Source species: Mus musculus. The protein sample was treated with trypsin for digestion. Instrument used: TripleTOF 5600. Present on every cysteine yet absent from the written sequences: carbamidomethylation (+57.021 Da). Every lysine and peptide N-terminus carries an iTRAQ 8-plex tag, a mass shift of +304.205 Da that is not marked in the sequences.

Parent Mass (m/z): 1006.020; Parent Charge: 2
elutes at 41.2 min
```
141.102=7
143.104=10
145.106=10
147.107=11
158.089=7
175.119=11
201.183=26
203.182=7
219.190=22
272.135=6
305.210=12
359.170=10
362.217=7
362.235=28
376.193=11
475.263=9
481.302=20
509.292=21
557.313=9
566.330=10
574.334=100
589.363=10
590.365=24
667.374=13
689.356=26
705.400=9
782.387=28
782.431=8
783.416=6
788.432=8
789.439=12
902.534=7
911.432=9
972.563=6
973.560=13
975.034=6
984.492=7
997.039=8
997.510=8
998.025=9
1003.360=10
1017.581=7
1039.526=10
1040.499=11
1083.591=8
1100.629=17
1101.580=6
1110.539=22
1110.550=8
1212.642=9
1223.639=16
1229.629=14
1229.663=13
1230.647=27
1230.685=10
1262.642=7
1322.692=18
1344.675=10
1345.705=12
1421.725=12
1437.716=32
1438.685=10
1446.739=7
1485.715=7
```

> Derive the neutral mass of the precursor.
Subtract 1.00728 from the m/z and multiply the result by 2: 2010.025 Da.

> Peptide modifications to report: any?
No reportable modification.

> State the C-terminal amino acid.
R (arginine).

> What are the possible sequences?
GFGTDEQAIVDVVSNR
Certainty: confident, 99%

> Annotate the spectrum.
y1-NH3 = 158.089 | y1 = 175.119 | y2-NH3 = 272.135 | y3-NH3 = 359.170 | b1 = 362.235 | y3 = 376.193 | y4 = 475.263 | a2 = 481.302 | y5-NH3 = 557.313 | b3 = 566.330 | y5 = 574.334 | b4 = 667.374 | y6 = 689.356 | b5 = 782.387 | y7 = 788.432 | b6 = 911.432 | y9 = 972.563 | precursor-NH3++ = 997.510 | y10-NH3 = 1083.591 | b8 = 1110.539 | y11-NH3 = 1212.642 | b9 = 1223.639 | y11 = 1229.663 | b10 = 1322.692 | y12 = 1344.675 | b11 = 1437.716 | y14-NH3 = 1485.715

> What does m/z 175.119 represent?
m/z 175.119: y1, the last residue (R), charge 1+.

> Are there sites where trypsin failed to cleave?
Zero.

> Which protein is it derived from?
Annexin A7 (Anxa7, Q07076), residues 175 to 190.

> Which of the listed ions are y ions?
y1, y3, y4, y5, y6, y7, y9, y11 and y12.